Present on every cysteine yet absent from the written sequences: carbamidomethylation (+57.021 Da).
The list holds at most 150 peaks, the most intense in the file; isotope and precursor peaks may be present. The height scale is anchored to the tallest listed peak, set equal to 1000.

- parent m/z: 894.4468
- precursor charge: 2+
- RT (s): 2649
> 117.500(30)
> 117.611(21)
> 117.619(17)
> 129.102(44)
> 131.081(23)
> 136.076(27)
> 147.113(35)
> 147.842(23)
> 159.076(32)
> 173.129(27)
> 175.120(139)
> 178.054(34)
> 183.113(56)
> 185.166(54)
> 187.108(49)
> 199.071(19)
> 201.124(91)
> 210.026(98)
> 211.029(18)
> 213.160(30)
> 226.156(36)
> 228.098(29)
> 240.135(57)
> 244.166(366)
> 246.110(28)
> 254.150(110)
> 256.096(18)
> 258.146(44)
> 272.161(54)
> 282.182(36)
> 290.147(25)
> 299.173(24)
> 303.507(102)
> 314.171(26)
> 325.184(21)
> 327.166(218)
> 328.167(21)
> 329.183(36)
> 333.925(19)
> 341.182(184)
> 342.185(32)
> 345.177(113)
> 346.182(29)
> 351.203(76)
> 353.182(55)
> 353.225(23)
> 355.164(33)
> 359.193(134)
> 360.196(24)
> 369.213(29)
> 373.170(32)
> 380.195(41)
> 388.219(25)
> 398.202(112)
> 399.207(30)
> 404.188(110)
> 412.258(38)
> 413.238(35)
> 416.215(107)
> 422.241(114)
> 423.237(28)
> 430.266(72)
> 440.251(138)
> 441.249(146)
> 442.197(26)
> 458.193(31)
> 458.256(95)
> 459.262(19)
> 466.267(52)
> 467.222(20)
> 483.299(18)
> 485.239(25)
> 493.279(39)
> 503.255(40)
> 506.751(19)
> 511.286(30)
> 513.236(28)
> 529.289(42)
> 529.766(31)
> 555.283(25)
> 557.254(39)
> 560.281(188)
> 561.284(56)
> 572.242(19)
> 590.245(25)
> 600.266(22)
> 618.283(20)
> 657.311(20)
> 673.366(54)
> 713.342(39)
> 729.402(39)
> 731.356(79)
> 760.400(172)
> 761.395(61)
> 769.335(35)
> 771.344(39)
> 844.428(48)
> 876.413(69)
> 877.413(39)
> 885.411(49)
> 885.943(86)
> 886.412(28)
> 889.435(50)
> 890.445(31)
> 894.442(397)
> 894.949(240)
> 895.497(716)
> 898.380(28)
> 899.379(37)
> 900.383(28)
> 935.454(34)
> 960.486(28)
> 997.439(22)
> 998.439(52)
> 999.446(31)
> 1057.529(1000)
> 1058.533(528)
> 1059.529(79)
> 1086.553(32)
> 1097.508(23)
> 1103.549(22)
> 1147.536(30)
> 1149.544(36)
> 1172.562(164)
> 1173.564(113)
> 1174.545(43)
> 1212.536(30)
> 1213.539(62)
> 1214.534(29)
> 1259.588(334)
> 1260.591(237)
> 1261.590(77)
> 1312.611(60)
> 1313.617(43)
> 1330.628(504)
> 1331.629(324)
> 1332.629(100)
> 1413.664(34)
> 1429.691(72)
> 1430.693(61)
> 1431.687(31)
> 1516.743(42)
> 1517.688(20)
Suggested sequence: unidentified
Measured neutral mass: 1786.879 Da

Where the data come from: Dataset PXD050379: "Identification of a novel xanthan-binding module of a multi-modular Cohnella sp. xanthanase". Sample: Cohnella sp. The digest was prepared with trypsin. Fragmentation was carried out by HCD, with Q Exactive HF as the instrument.